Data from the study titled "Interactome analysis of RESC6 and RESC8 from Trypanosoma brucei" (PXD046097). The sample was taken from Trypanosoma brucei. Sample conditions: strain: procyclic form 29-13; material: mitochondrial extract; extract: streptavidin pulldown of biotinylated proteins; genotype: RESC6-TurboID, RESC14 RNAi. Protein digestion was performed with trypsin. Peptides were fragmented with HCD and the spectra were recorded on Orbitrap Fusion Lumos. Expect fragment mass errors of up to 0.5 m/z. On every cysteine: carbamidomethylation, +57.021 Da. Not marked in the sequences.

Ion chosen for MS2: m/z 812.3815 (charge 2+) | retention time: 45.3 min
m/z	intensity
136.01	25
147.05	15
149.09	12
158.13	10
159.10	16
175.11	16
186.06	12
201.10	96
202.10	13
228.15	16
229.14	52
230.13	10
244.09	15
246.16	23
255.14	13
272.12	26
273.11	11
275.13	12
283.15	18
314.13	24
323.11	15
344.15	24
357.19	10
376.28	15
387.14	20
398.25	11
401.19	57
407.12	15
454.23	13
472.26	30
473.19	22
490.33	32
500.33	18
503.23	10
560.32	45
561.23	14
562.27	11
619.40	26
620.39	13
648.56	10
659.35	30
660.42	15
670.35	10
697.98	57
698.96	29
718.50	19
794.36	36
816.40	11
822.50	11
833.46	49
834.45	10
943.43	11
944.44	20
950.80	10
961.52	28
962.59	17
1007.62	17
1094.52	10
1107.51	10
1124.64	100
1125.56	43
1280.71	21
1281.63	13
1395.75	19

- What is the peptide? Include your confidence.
  1) DIDGVYQDVENTQK (0.99)

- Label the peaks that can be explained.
  147.05 (y1+); 275.13 (y2+); 376.28 (y3+); 490.33 (y4+); 619.40 (y5+); 718.50 (y6+); 833.46 (y7+); 961.52 (y8+); 1124.64 (y9+); 1280.71 (y11+); 1395.75 (y12+); 229.14 (b2+); 344.15 (b3+); 401.19 (b4+); 500.33 (b5+); 816.40 (y7-NH3+); 1107.51 (y9-NH3+); 201.10 (a2+); 472.26 (a5+ or y8-H2O++); 136.01 (imm(Y)); 620.39 (y5+ isotope); 834.45 (y7+ isotope); 962.59 (y8+ isotope); 1125.56 (y9+ isotope); 1281.63 (y11+ isotope)

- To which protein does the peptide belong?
  Paraflagellar rod component (Tb08.29O9.260, Q580G8), residues 362 to 375.

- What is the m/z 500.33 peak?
  Identity of m/z 500.33: b5+ - the first 5 residues (DIDGV), charge 1+.

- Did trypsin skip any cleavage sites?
  No, none.

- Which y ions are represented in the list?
  y1, y2, y3, y4, y5, y6, y7, y8, y9, y11 and y12.